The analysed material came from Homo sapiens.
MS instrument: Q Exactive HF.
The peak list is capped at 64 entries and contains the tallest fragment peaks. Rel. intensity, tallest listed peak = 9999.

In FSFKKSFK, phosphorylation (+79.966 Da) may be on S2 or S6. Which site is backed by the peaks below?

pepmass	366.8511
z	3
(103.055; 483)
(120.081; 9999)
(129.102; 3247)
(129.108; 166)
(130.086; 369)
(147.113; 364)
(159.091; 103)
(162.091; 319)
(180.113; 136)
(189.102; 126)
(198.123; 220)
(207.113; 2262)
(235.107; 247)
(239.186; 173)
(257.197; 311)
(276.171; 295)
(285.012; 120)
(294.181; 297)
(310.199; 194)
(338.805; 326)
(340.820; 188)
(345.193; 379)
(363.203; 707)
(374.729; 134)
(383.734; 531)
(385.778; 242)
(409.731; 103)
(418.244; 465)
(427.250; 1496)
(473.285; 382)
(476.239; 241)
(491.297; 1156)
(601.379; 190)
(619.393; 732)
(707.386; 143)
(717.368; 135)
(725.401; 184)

Modified at S6: FSFKKS(ph)FK. Supporting ion data: b2 at 235.107 and y5 at 717.368. Fit: S6, not S2.

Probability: 99%
Identified fragments:
120.08 imm. F
129.10 y1-H2O
130.09 y1-NH3
147.11 y1
207.11 a2
235.11 b2
257.20 internal KK
276.17 y2-H2O
294.18 y2
310.20 y5-H3PO4²⁺
363.20 y3-H3PO4
383.73 y6-H3PO4²⁺
427.25 y7-H3PO4²⁺
476.24 y7²⁺
491.30 y4-H3PO4
619.39 y5-H3PO4
707.39 b6-H3PO4
717.37 y5